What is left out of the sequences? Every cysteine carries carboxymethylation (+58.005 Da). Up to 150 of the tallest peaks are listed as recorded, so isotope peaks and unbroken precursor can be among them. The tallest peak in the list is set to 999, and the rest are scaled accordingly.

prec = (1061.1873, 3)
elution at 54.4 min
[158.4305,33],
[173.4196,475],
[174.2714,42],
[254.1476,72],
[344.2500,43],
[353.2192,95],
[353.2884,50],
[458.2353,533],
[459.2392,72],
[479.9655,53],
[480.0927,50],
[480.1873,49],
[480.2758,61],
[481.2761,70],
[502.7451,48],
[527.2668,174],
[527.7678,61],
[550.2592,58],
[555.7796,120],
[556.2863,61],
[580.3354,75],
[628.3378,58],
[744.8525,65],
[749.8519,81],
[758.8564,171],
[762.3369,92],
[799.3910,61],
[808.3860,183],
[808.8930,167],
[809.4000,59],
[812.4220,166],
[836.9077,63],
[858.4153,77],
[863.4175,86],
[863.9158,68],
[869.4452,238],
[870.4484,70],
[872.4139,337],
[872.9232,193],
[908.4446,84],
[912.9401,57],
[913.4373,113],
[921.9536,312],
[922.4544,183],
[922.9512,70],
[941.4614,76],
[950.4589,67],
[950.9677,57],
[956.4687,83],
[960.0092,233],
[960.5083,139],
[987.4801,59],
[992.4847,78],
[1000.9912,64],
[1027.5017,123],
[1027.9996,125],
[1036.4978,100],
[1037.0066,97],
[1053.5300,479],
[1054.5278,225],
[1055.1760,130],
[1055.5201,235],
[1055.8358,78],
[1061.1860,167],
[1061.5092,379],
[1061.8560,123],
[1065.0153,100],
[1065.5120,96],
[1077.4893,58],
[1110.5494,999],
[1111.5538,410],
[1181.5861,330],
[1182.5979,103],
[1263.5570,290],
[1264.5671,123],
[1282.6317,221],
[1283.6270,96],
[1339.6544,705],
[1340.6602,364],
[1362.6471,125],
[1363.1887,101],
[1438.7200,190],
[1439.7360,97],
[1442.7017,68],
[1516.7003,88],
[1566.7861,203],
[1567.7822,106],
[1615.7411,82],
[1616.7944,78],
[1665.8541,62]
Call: GPSGPP(ox)GPDGNKGEPGVVGAVGTAGPSGPSGLPGER
Probability correct: 0.20
Other possibilities: GPSGPPGP(ox)DGNKGEPGVVGAVGTAGPSGPSGLPGER [0.10]
Annotation (top candidate): int. PGV 254.1476, int. PGVV 353.2192, y4 458.2353, y4 M+1 459.2392, int. PGVVGA 481.2761, y11^2 527.2668, y11^2 M+1 527.7678, y12^2 555.7796, y12^2 M+1 556.2863, y6 628.3378, b17-18^2 749.8519, b17^2 758.8564, b18-18^2 799.3910, b18^2 808.3860, b18^2 M+1 808.8930, b18^2 M+2 809.4000, y8 812.4220, b19^2 836.9077, b20-18^2 863.4175, b20-18^2 M+1 863.9158, y9 869.4452, y9 M+1 870.4484, b20^2 872.4139, b20^2 M+1 872.9232, b21-18^2 912.9401, b21-17^2 913.4373, b21^2 921.9536, b21^2 M+1 922.4544, b21^2 M+2 922.9512, b22-18^2 941.4614, b22^2 950.4589, b22^2 M+1 950.9677, y10 956.4687, y22^2 960.0092, y22^2 M+1 960.5083, b23-17^2 992.4847, b23^2 1000.9912, b24-18^2 1027.5017, b24-18^2 M+1 1027.9996, b24^2 1036.4978, b24^2 M+1 1037.0066, y11 1053.5300, y11 M+1 1054.5278, parent-18^3 1055.1760, parent^3 1061.1860, b25^2 1065.0153, b25^2 M+1 1065.5120, b12 1077.4893, y12 1110.5494, y12 M+1 1111.5538, y13 1181.5861, y13 M+1 1182.5979, b14 1263.5570, b14 M+1 1264.5671, y14 1282.6317, y14 M+1 1283.6270, y15 1339.6544, y15 M+1 1340.6602, b32^2 1362.6471, y16 1438.7200, b17 1516.7003, y18 1566.7861, y18 M+1 1567.7822, y19 1665.8541

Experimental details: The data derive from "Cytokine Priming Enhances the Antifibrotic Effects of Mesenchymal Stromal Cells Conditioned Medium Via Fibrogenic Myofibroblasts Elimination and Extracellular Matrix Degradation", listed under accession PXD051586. Taxonomy: Homo sapiens. The sample: strain: adipose-derived mesenchymal stromal cells; material: conditioned medium; treatment: none (resting); extract: proteins retained on 3 kDa filter. The sample was digested using trypsin. Which instrument? Orbitrap Fusion.